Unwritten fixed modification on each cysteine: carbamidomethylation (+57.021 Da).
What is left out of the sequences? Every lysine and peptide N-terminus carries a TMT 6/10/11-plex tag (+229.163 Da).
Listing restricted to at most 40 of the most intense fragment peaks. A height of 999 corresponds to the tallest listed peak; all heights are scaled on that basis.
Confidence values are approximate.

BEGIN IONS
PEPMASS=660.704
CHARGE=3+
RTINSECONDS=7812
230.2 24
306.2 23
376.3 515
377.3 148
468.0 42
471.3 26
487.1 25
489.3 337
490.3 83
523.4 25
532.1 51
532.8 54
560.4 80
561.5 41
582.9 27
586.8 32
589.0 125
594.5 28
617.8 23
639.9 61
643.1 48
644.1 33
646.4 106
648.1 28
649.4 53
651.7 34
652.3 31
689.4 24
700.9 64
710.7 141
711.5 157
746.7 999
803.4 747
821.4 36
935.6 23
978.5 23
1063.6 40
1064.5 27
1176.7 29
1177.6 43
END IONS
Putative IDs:
- FVESELELDEAIK (prob. 99%)
PTMs: only the fixed ones
Monoisotopic mass: 1979.0869 Da
Intensity explained: 76%
Backbone bonds with an ion: 8 of 12
Protein's organism: Paratrimastix pyriformis
Observed mass: 1979.090 Da
Order not shown by the fragments: F1-E5
Assigned peaks:
- 376.3: y1
- 489.3: y2
- 560.4: y3
- 689.4: y4
- 821.4: b5
- 468.0: b6++
- 1063.6: b7
- 1176.7: b8
- 589.0: b8++
- 646.4: b9++
- 710.7: b10++
- 746.7: b11++
- 471.3: y2-H2O
- 523.4: b7-H2O++
- 803.4: b12++ or b5-H2O
- 490.3: y2 M+1
- 1064.5: b7 M+1

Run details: The analysed material came from Paratrimastix pyriformis. The sample: material: cells; tmt channels: differential centrifugation subcellular fractions (LOPIT). Protease: trypsin. The measurements used Orbitrap Fusion as the mass spectrometer and CID for fragmentation. The fragment scans are low resolution (about ±0.5 m/z).